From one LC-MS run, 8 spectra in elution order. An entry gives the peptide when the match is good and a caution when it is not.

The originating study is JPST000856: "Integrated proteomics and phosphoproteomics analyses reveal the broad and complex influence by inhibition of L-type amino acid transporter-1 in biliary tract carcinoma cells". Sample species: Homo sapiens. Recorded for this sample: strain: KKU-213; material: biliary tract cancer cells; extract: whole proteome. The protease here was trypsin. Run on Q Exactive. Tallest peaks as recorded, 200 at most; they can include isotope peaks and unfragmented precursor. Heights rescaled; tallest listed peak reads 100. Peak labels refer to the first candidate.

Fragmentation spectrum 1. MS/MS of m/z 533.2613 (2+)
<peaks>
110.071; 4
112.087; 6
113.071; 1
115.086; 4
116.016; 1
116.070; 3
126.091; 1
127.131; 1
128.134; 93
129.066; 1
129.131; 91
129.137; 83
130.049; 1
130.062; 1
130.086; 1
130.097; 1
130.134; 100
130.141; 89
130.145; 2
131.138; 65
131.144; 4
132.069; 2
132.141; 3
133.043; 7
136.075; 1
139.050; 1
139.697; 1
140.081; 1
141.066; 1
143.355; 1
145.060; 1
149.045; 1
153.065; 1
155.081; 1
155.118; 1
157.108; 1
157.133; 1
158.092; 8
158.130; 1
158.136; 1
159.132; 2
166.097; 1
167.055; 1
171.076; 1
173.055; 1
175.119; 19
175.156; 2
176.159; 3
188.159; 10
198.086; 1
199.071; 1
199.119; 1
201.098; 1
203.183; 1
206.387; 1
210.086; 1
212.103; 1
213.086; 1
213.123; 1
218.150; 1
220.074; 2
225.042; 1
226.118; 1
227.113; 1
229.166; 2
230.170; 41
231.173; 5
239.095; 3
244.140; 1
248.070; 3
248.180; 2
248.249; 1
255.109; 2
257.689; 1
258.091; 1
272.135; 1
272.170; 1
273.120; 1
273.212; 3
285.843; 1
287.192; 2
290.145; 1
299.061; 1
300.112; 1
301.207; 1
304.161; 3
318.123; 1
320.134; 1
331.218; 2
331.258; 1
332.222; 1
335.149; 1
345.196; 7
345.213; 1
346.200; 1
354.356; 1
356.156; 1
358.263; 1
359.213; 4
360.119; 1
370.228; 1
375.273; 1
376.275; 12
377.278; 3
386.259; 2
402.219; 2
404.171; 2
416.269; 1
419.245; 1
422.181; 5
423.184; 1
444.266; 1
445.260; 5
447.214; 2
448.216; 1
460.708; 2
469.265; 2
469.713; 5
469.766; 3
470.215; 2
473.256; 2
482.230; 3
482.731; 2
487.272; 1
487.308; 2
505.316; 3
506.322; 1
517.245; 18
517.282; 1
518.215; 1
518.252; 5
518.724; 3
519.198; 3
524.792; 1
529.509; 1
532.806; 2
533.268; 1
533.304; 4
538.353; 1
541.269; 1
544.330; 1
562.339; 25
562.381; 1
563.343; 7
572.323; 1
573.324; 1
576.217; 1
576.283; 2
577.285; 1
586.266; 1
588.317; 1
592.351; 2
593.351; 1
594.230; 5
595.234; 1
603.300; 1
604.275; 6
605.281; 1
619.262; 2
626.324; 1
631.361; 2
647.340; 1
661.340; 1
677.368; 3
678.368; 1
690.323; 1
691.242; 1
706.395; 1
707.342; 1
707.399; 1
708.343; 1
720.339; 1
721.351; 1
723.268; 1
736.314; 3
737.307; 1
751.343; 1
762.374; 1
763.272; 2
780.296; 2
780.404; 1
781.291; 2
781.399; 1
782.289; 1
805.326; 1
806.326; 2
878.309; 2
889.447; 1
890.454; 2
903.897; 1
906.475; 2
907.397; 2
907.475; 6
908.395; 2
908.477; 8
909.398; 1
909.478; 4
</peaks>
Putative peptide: unknown

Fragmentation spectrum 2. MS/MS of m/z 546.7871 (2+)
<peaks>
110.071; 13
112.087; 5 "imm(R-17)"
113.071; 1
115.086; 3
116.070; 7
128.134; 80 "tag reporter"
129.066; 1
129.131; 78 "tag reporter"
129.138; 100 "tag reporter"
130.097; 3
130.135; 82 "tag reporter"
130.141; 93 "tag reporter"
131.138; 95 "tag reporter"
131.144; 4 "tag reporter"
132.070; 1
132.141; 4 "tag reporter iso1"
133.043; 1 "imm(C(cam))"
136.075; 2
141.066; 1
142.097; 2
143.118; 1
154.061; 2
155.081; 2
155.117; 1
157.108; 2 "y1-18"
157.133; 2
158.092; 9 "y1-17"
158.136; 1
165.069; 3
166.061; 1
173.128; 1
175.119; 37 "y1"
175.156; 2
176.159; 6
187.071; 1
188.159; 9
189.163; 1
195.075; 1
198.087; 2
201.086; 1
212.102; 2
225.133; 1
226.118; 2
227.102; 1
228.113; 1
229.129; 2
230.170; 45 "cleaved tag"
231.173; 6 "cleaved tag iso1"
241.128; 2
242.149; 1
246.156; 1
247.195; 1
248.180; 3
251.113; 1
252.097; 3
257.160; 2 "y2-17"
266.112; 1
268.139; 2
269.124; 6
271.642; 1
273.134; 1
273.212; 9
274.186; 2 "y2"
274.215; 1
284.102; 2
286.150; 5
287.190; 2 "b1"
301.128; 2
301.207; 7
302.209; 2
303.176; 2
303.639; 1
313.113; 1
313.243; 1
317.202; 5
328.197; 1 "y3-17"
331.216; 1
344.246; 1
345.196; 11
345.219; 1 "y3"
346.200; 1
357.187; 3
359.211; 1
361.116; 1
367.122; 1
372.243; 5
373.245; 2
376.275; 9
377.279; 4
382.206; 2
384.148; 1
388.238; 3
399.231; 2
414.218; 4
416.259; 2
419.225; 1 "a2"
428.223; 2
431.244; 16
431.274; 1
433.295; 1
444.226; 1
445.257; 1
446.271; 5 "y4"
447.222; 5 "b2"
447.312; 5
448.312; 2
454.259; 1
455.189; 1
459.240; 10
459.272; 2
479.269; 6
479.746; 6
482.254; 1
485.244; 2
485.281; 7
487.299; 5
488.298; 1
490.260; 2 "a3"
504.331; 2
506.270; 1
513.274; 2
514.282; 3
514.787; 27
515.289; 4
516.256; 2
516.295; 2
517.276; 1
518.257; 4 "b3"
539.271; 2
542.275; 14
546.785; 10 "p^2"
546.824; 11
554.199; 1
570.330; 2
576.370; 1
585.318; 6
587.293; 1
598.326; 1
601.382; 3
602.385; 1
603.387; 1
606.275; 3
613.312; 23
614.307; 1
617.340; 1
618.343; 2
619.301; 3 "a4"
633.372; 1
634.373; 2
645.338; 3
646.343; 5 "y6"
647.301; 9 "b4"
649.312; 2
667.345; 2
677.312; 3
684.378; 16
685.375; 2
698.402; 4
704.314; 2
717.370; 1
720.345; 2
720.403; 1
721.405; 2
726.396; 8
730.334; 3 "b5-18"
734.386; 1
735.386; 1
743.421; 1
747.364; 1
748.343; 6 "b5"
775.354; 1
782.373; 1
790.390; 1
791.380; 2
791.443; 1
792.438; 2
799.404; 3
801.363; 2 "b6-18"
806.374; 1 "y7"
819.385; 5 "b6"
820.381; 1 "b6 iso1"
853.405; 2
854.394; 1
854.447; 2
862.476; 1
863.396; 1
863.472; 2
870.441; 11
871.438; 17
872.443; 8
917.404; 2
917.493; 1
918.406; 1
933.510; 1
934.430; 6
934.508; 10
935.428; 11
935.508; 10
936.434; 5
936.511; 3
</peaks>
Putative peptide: (+229.16)-GC(+57.02)AETAVR
Posterior probability: 0.85
Next best: -
Mass error: +0.0 ppm
Intensity explained: 56%

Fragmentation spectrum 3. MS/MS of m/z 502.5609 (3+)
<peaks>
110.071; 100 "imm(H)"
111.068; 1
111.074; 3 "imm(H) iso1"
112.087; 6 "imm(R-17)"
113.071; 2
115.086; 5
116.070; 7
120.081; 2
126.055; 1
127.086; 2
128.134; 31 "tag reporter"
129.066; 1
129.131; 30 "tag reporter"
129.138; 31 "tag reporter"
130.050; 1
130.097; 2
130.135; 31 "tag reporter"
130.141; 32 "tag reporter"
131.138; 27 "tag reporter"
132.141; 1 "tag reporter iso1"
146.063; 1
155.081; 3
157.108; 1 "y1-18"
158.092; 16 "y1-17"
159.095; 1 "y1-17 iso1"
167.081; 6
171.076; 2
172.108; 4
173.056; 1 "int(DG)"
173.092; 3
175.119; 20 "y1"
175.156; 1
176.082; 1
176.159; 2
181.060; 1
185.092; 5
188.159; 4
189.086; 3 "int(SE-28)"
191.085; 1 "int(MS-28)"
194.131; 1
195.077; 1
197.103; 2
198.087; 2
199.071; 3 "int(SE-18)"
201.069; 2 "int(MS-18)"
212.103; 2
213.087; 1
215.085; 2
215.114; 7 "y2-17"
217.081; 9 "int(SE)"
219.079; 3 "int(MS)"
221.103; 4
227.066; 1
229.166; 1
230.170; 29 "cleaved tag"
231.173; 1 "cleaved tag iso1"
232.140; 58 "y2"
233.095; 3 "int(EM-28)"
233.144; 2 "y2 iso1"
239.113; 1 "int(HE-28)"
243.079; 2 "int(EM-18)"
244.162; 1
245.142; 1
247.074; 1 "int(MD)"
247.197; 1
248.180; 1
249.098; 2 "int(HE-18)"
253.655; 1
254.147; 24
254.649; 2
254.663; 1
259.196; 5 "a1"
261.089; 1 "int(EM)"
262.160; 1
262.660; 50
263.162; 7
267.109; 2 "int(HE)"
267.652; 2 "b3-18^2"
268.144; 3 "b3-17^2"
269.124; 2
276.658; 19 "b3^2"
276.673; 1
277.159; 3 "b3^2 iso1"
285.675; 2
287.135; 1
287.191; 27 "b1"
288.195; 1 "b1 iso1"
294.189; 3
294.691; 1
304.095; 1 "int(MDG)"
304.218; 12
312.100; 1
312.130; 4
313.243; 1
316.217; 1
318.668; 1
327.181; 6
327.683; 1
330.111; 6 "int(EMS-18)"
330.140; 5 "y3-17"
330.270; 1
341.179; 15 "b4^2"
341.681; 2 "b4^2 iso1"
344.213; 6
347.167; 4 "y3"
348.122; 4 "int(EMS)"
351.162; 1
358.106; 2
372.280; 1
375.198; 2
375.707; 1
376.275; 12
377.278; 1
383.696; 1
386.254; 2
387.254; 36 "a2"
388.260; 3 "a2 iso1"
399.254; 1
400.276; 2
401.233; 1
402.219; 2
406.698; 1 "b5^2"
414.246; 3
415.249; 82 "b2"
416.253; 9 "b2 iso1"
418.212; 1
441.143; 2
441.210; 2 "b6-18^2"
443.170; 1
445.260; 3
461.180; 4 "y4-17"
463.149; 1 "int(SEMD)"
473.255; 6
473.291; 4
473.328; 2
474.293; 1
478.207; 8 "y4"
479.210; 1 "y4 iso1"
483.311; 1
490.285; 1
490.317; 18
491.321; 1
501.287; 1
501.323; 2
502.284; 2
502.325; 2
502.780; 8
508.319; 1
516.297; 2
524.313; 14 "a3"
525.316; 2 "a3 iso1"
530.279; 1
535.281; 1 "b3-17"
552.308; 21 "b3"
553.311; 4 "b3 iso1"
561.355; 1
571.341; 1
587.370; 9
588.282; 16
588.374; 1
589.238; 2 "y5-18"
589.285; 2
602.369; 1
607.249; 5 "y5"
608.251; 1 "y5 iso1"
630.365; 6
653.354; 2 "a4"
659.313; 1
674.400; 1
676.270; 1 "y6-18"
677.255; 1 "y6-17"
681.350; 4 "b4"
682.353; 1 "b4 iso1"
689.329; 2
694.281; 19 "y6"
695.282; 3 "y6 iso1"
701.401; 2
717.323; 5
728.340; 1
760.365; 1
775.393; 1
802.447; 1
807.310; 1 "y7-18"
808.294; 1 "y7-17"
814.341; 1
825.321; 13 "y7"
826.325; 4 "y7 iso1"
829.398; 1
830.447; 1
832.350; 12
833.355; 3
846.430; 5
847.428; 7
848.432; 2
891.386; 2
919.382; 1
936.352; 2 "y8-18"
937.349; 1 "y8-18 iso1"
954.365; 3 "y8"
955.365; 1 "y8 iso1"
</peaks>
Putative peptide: (+229.16)-GQHEMSEMDGR
Posterior probability: 0.99
Next best: -
Mass error: +0.5 ppm
Intensity explained: 68%
Looks chimeric with: (+229.16)-NEDEDSPNK(+229.16), 3+, precursor 502.59. Ions: y1 376.275 | b2 473.255 | y2 490.317 | y3 587.370 | b3 588.282 | y4 674.400 | b4 717.323 | b5 832.350 | b6 919.382

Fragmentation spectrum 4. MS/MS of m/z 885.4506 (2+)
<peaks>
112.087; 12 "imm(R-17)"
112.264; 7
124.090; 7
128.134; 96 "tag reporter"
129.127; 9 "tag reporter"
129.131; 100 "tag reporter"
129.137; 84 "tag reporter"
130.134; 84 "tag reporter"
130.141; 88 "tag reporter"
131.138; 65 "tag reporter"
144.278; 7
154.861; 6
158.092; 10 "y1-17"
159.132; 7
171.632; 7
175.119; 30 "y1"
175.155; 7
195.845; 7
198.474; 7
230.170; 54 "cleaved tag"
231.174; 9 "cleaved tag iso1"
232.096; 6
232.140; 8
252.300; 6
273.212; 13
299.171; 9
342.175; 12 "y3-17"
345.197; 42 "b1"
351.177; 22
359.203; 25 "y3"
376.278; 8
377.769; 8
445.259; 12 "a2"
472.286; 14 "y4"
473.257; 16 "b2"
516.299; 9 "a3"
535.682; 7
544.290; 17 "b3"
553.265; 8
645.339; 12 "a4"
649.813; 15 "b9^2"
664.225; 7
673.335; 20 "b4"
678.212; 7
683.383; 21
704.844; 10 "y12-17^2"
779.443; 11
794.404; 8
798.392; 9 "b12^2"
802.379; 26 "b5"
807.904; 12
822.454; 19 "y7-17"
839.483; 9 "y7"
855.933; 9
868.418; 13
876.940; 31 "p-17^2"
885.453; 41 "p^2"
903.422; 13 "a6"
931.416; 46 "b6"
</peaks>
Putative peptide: (+229.16)-DQAEEEPNRIPSR
Posterior probability: 0.99
Next best: -
Mass error: -2.3 ppm
Intensity explained: 81%

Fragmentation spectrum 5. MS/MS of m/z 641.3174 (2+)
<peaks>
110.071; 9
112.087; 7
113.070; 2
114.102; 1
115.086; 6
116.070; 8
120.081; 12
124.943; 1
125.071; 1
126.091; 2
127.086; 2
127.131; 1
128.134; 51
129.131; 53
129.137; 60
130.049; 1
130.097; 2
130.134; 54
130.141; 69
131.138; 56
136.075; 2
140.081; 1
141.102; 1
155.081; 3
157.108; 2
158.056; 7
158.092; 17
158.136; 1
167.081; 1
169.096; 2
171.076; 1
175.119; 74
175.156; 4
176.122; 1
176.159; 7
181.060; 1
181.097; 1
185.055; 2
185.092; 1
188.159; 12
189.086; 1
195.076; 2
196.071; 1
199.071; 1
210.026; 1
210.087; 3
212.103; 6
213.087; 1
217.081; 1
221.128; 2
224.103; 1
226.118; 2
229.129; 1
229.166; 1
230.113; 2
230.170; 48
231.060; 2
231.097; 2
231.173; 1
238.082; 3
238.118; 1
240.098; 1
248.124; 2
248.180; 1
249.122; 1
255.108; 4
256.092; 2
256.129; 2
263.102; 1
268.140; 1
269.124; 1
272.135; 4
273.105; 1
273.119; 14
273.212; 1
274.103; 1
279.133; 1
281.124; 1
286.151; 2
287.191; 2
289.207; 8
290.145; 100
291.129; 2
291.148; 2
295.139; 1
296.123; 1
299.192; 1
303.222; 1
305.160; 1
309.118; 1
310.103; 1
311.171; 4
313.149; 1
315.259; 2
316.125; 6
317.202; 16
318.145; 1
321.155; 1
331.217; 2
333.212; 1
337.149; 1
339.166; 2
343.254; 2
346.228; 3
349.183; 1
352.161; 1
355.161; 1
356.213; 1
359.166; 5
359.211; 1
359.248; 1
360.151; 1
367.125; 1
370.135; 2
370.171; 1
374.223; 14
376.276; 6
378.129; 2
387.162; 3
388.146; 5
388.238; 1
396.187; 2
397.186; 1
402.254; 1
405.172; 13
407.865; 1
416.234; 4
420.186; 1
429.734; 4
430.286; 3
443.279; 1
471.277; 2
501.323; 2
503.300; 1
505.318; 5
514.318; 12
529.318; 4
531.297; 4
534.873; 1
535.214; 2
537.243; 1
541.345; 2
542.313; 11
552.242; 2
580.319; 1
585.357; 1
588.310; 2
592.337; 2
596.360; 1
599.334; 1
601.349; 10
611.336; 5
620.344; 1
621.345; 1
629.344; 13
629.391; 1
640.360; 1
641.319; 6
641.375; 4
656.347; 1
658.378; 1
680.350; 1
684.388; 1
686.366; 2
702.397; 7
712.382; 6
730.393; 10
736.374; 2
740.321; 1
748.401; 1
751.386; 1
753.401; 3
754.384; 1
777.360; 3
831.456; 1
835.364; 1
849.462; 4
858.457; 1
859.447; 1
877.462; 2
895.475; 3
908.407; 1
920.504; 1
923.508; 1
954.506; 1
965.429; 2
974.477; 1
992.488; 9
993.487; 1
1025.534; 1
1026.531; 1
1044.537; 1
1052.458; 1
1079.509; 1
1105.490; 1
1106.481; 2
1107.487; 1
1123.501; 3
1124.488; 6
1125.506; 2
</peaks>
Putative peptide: no peptide assigned

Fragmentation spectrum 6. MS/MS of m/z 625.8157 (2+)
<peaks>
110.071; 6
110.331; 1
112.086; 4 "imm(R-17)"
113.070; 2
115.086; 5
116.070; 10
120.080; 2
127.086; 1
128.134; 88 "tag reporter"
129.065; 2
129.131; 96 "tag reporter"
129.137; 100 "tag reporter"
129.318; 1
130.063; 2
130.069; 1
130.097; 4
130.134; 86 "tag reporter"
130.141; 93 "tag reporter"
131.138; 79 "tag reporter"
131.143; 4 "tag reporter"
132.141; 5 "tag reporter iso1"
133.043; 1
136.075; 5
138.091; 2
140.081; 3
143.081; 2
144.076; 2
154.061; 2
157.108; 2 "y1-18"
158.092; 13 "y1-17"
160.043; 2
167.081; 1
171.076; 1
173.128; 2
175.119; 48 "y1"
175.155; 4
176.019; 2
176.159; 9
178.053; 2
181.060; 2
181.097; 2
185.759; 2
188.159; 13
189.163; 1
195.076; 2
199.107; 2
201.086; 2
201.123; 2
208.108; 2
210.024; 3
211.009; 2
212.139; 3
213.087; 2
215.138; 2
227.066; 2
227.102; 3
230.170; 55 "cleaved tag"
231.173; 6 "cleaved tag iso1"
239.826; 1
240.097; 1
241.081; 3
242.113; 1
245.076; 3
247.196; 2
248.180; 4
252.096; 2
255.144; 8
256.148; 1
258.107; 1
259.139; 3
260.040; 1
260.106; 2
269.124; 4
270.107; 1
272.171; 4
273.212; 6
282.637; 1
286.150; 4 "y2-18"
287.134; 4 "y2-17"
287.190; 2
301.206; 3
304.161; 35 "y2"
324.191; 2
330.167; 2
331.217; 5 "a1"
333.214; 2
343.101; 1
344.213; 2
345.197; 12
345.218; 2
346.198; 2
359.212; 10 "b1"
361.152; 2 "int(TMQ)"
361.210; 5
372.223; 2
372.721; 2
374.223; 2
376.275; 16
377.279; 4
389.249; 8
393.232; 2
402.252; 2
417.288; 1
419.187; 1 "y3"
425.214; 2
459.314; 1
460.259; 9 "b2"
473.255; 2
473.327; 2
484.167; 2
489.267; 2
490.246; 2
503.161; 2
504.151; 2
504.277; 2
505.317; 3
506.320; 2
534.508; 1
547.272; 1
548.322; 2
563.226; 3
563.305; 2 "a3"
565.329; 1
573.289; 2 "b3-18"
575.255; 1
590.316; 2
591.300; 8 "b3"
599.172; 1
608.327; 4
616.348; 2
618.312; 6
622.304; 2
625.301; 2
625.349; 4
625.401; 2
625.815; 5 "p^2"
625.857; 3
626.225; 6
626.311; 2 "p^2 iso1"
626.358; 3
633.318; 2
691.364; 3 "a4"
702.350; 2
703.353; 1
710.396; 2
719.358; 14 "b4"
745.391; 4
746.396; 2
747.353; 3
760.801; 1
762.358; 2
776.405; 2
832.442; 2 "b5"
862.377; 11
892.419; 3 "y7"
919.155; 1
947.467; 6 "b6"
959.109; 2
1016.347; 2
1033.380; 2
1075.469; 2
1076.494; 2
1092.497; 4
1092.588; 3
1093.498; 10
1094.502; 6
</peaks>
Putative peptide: (+229.16)-ETMQIDER
Posterior probability: 0.99
Next best: -
Mass error: -0.6 ppm
Intensity explained: 67%

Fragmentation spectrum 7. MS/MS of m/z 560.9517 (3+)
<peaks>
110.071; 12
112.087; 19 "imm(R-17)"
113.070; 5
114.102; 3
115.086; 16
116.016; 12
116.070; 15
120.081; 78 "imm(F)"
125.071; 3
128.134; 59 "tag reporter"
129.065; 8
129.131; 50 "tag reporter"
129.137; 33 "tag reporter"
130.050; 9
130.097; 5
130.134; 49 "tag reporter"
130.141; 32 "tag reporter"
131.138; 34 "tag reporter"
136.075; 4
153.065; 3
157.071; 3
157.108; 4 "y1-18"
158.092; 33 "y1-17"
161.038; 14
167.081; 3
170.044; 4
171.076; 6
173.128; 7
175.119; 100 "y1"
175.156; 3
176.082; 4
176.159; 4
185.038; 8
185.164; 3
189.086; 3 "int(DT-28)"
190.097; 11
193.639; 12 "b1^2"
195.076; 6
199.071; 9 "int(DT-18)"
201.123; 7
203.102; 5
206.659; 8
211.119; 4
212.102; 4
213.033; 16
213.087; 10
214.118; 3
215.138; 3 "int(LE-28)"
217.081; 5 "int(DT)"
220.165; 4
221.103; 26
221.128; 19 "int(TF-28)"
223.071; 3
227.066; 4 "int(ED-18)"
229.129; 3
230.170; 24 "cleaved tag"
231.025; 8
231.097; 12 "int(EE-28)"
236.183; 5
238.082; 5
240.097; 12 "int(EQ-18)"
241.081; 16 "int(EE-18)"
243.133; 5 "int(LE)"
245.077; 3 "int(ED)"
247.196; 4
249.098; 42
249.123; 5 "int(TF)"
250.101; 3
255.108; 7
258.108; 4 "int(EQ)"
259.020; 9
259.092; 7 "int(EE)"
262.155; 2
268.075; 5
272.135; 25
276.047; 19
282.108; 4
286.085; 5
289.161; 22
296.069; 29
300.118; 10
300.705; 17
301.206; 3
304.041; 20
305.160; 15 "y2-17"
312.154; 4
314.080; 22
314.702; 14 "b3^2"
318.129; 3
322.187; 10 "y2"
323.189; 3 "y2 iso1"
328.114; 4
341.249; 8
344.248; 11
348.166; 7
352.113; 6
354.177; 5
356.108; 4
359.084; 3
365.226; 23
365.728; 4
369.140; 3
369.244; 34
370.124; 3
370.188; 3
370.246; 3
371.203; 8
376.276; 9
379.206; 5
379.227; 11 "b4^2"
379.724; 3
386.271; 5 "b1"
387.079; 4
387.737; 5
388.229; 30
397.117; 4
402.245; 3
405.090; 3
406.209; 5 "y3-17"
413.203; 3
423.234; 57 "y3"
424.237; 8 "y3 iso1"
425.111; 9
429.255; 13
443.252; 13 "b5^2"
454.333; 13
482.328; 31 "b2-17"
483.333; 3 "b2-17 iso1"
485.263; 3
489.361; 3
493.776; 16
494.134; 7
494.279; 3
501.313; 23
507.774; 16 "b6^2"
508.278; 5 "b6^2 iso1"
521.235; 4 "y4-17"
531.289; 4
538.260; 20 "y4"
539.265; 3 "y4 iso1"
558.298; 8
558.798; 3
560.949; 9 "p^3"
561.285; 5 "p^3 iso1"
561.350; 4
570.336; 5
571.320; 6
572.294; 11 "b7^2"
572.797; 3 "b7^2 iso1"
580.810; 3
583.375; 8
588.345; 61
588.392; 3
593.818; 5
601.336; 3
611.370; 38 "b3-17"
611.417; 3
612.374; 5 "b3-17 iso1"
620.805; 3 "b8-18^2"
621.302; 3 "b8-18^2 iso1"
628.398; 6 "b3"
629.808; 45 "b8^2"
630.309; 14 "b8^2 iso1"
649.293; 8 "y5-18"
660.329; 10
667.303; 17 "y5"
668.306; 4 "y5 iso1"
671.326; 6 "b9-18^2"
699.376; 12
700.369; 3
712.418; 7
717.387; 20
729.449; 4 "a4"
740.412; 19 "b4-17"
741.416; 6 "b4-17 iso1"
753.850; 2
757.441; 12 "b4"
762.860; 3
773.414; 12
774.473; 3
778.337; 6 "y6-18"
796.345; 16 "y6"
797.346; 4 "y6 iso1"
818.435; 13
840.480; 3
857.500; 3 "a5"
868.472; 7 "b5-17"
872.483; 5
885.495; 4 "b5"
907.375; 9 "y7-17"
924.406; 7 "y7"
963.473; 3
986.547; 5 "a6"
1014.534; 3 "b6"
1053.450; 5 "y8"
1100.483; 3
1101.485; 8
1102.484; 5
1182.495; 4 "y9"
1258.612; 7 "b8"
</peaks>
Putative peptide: (+229.16)-RLEEQEEDTFR
Posterior probability: 0.99
Next best: -
Mass error: +0.9 ppm
Intensity explained: 53%

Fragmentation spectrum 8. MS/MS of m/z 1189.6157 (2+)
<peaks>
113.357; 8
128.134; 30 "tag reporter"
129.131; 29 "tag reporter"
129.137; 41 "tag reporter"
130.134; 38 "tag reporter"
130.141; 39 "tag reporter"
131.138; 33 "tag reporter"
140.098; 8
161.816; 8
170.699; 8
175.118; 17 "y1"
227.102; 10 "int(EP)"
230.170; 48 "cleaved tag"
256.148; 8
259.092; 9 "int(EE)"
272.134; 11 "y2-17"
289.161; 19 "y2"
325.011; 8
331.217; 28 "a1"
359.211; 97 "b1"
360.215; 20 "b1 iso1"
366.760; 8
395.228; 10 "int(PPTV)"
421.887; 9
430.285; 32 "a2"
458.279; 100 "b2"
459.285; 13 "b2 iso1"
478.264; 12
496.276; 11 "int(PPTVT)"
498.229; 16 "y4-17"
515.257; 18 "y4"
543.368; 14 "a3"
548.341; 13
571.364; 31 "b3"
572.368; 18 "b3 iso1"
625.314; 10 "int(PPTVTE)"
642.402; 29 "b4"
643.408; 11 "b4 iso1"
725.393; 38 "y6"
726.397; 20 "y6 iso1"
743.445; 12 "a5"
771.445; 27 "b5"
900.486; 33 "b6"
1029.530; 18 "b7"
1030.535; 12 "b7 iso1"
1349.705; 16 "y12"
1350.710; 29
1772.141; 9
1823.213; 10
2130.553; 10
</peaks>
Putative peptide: (+229.16)-EVIAEEEPPTVTEPLPENR
Posterior probability: 0.99
Next best: -
Mass error: -2.0 ppm
Intensity explained: 87%